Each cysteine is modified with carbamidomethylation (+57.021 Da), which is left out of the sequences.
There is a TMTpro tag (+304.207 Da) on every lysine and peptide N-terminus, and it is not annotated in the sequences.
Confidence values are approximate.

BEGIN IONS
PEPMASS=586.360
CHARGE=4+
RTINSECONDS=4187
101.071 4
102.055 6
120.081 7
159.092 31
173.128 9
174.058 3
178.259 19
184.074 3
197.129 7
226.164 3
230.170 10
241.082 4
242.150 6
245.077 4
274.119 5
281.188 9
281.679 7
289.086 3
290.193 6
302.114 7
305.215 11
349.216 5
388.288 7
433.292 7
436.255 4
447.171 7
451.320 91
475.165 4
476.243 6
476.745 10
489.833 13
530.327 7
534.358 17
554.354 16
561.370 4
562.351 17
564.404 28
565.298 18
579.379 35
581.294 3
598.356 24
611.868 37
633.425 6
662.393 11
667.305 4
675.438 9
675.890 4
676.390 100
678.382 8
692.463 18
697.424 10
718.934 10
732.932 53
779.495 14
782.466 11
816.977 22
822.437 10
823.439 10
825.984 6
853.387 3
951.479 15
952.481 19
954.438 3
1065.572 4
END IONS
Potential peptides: {"KQLEDELVSLQK": "99%"}
Calculated mass: 2341.4038 Da
Source protein: Tropomyosin alpha-1 chain (Tpm1, P58771)
Position in protein: 37-48
Organism: Mus musculus
Measured neutral mass: 2341.411 Da
Peptide ends: one end was not made by the enzyme
What each peak is: {"101.071": "Q immonium", "102.055": "E immonium", "226.164": "y1++", "242.150": "internal QL", "245.077": "internal ED", "281.679": "y2-NH3++", "290.193": "y2++", "305.215": "tag ion", "433.292": "b2++", "451.320": "y1", "489.833": "b3++", "554.354": "b4++", "561.370": "y2-H2O", "562.351": "y2-NH3", "579.379": "y2", "611.868": "b5++", "675.438": "y3-NH3", "676.390": "b6++", "692.463": "y3", "732.932": "b7++", "779.495": "y4", "782.466": "b8++", "816.977": "b9-H2O++", "825.984": "b9++"}

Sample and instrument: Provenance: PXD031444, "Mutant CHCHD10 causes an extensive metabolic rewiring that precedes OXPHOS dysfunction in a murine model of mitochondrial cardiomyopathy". Sample species: Mus musculus. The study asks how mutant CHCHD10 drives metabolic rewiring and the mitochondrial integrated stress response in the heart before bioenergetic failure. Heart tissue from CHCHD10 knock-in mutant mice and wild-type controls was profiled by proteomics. Sample conditions: material: heart. Digestion enzyme: trypsin. The peptide ions were fragmented by HCD; the mass spectrometer was Orbitrap Fusion Lumos.